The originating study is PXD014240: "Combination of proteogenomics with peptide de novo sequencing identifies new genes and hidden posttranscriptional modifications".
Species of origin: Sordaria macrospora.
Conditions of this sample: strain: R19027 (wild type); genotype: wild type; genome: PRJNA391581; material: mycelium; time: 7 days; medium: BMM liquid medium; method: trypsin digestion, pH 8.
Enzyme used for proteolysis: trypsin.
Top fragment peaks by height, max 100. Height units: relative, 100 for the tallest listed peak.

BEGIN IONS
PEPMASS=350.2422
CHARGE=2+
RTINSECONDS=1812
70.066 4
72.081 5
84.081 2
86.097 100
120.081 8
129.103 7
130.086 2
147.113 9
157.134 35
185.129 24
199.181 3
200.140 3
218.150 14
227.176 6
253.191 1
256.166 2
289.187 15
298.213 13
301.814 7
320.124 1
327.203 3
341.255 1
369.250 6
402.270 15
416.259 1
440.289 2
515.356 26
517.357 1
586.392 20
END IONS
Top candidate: LAILAAK (0.99)
Mods: none; Monoisotopic mass: 698.4691 Da; Bonds covered: 6 of 6; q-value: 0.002; Protein: 3-hydroxyisobutyrate dehydrogenase (SMACR_04681, A0A8S8ZUH6); Organism: Sordaria macrospora; Measured neutral mass: 698.470 Da; Order not fixed by the main ion series: none
Explained peaks: 147.11 y1, 218.15 y2, 289.19 y3, 402.27 y4, 515.36 y5, 586.39 y6, 185.13 b2, 298.21 b3, 129.10 y1-H2O, 130.09 y1-NH3, 200.14 y2-H2O, 157.13 a2, 199.18 int IL-CO, 227.18 int IL, 256.17 int LAA, 369.25 int AILA, 84.08 imm(K-NH3), 86.10 imm(L/I)